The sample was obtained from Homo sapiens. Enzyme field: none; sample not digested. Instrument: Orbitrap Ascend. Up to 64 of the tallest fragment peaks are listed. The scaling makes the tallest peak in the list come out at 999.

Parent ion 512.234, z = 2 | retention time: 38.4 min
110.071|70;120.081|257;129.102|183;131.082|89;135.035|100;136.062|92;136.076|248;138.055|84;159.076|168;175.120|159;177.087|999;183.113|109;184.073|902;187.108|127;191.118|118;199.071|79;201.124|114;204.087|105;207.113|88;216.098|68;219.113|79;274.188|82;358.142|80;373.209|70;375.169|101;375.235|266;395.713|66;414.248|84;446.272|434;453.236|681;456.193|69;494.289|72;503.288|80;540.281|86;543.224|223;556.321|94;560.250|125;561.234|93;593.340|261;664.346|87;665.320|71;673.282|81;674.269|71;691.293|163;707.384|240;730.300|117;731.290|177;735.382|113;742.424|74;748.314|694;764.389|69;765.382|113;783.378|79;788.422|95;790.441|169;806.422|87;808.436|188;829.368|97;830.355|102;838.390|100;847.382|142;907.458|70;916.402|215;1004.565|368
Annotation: 177.087 -> y2 | 375.169 -> b3 | 560.250 -> b5 | 691.293 -> b6 | 748.314 -> b7 | 847.382 -> b8 | 159.076 -> y2-H2O | 358.142 -> b3-NH3 | 543.224 -> b5-NH3 | 673.282 -> b6-H2O | 674.269 -> b6-NH3 | 730.300 -> b7-H2O | 731.290 -> b7-NH3 | 783.378 -> b8-CH4SO | 829.368 -> b8-H2O | 830.355 -> b8-NH3 | 916.402 -> b9-H2O
Best match: QVM[+15.9949]QGMGVSA
ID confidence: 99%
Mods: oxidation on M3
Monoisotopic mass: 1022.4525 Da
Explained intensity: 33%
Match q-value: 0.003
Species: Homo sapiens
Neutral mass: 1022.453 Da
Likely interfering peptide: ESTNFATVR/2 at m/z 512.76, with 175.120 -> y1 | 274.188 -> y2 | 375.235 -> y3 | 446.272 -> y4 | 593.340 -> y5 | 707.384 -> y6 | 808.436 -> y7